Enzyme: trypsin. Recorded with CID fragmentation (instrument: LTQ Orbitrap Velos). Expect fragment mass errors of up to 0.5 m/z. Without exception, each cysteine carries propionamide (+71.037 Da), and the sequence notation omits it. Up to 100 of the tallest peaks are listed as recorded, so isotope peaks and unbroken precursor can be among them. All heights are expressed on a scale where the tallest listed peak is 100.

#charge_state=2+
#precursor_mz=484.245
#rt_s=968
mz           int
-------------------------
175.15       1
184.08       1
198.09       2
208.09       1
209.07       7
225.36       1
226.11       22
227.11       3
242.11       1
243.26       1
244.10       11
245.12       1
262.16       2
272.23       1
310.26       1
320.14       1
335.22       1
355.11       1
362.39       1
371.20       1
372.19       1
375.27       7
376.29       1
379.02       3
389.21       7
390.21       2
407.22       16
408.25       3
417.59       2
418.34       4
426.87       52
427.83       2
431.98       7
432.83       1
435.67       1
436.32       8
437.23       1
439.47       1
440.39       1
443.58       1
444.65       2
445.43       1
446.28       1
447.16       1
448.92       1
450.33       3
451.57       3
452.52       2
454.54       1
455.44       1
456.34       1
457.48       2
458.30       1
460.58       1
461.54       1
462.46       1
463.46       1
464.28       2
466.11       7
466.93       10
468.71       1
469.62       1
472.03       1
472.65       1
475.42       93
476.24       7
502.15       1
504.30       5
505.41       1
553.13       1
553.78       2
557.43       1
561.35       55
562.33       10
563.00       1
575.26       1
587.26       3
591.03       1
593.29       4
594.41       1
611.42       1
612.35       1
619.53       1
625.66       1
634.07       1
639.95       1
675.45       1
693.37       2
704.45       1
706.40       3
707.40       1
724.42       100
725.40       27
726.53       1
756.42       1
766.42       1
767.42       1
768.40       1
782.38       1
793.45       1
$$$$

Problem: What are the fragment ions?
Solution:
y3: 375.27
y4: 504.30
y5: 561.35
y6: 724.42
y7(2+): 426.87
b2: 244.10
b3: 407.22
b4: 464.28
b5: 593.29
b2-H2O: 226.11
b3-H2O: 389.21
a4: 436.32
parent-H2O(2+): 475.42
y3+i: 376.29
b3+i: 408.25
y4+i: 505.41
y5+i: 562.33
b5+i: 594.41
y6+i: 725.40

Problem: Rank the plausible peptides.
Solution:
1. DKYGELSR - 99%

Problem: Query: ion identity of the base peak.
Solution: That peak, m/z 724.42, is y6: the last 6 residues (YGELSR), charge 1+.

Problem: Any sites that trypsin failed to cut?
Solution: The peptide has 1, after K2.

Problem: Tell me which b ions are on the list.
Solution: b2, b3, b4 and b5.

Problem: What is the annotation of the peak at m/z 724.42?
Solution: You are looking at y6 at m/z 724.42, which corresponds to the last 6 residues (YGELSR), charge 1+.